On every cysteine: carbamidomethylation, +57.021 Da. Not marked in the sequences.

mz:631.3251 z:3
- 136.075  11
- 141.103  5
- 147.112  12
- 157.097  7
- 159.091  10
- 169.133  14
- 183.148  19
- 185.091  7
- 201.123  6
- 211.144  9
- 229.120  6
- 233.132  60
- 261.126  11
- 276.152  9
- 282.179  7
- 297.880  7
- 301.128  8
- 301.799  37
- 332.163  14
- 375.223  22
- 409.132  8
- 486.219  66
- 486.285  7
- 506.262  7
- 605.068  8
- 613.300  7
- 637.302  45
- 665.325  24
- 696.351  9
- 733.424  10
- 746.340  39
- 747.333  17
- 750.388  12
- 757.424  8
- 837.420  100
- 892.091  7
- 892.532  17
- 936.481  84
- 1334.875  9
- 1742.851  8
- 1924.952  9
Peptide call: M(+15.99)LPSSVDPLVSLMMVEK (confident)
PTMs: oxidation on M1
Molecular formula: C82H142N18O26S3
Precursor mass error: +1.6 ppm
Matched intensity: 69%
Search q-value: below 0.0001
Source protein: 26S proteasome regulatory subunit 8 homolog (SMACR_04125, A0A8S8ZHT0)
Position in protein: 109-125
Taxon: Sordaria macrospora
Order not shown by the fragments: M1-L2, P3-D7, P8-L9
Marked peaks:
- 136.075  11 "unassigned"
- 141.103  5 "unassigned"
- 147.112  12 "y1"
- 157.097  7 "int PS-CO"
- 159.091  10 "unassigned"
- 169.133  14 "unassigned"
- 183.148  19 "int LP-CO"
- 185.091  7 "int PS"
- 201.123  6 "int SL"
- 211.144  9 "int LP"
- 229.120  6 "int VE"
- 233.132  60 "a2"
- 261.126  11 "b2"
- 276.152  9 "y2"
- 282.179  7 "unassigned"
- 297.880  7 "unassigned"
- 301.128  8 "unassigned"
- 301.799  37 "unassigned"
- 332.163  14 "int SLM"
- 375.223  22 "y3"
- 409.132  8 "unassigned"
- 486.219  66 "int PSSVD"
- 486.285  7 "unassigned"
- 506.262  7 "y4"
- 605.068  8 "unassigned"
- 613.300  7 "b6-H2O"
- 637.302  45 "y5"
- 665.325  24 "unassigned"
- 696.351  9 "unassigned"
- 733.424  10 "unassigned"
- 746.340  39 "b7"
- 747.333  17 "unassigned"
- 750.388  12 "y6"
- 757.424  8 "unassigned"
- 837.420  100 "y7"
- 892.091  7 "unassigned"
- 892.532  17 "unassigned"
- 936.481  84 "y8"
- 1334.875  9 "unassigned"
- 1742.851  8 "unassigned"
- 1924.952  9 "unassigned"

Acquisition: The biological source of the sample is Sordaria macrospora. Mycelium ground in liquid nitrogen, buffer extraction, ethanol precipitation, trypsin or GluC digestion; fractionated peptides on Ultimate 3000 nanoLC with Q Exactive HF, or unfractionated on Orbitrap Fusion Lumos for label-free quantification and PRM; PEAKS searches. Sample details: strain: R19027 (wild type); genotype: wild type; genome: PRJNA391581; material: mycelium; time: 7 days; medium: BMM liquid medium; method: trypsin digestion, pH 8. Proteins were subjected to digestion with trypsin.